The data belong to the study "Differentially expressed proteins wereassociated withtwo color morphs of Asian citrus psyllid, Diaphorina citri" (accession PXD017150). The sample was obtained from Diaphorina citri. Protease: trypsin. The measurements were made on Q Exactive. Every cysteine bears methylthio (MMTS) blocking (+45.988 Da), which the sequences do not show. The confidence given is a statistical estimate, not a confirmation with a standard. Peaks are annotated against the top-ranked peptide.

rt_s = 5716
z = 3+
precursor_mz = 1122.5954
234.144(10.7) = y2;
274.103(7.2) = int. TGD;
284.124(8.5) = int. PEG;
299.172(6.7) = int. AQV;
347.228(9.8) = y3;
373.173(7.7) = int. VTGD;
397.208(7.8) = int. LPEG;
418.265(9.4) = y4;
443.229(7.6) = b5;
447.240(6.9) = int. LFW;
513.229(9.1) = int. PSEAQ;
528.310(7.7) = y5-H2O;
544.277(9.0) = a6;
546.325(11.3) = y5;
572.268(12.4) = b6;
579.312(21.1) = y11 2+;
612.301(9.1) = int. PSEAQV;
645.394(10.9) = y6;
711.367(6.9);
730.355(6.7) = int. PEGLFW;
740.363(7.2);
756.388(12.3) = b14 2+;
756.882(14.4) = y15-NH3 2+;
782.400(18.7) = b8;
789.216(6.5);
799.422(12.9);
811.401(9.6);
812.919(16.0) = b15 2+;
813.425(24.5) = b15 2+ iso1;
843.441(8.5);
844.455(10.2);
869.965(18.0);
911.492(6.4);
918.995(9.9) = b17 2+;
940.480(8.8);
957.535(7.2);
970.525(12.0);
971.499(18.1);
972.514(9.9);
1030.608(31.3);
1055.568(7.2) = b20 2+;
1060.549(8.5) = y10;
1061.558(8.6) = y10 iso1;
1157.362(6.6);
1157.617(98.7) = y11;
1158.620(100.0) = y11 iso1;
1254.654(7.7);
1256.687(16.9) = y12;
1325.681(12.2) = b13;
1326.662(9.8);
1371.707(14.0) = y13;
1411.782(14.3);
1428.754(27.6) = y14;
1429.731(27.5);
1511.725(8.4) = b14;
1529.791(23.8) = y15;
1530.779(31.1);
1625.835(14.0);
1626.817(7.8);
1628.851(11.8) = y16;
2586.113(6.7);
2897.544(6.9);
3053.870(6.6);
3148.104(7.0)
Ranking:
- AKGGEEPLPEGLFWLLVTGDVPSEAQVQALSK (99%)
Formula: C153H241N37O48
Theoretical neutral mass: 3364.7555 Da
Precursor error: +2.6 ppm
Intensity explained: 66%
Bond coverage: 18 of 31
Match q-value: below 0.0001
Measured neutral mass: 3364.764 Da
Residues whose order the peaks leave open: A1-E5, P7-L8, P9-F13, S23-Q26, S31-K32